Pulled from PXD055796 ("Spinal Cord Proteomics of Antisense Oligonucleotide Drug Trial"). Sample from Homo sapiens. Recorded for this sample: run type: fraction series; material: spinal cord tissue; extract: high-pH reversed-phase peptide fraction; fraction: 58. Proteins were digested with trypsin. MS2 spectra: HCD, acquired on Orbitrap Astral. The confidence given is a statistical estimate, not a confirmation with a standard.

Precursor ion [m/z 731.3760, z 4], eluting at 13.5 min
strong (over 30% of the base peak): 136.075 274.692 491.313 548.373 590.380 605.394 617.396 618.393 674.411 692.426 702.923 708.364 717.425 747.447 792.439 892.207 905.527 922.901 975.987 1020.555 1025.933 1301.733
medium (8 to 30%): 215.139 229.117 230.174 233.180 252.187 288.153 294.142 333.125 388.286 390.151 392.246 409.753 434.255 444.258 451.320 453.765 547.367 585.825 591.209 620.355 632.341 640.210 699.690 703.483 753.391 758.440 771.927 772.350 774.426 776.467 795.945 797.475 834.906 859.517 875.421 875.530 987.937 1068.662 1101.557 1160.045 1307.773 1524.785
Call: (tmtpro)-SVVDSLDIESMTIEDEYSGPK(tmtpro) [very high]
Elemental formula: C114[13C]14H206N24[15N]4O46S; Theoretical neutral mass: 2921.4713 Da; Share of listed intensity explained: 33%; Bonds covered: 10 of 20; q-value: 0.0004; From protein: Serine/threonine-protein phosphatase 5 (PPP5C, P53041); Stretches of unproven order: D4-S5, I8-Y17
Ion assignments: y3 605.394; b6 905.527; y2^2 274.692; b5 792.439; immonium Y 136.075; b7 1020.555; y2 548.373; b2 491.313; b3 590.380; y4-H2O 674.411; y4 692.426; y1 451.320; b5-H2O 774.426; b1 392.246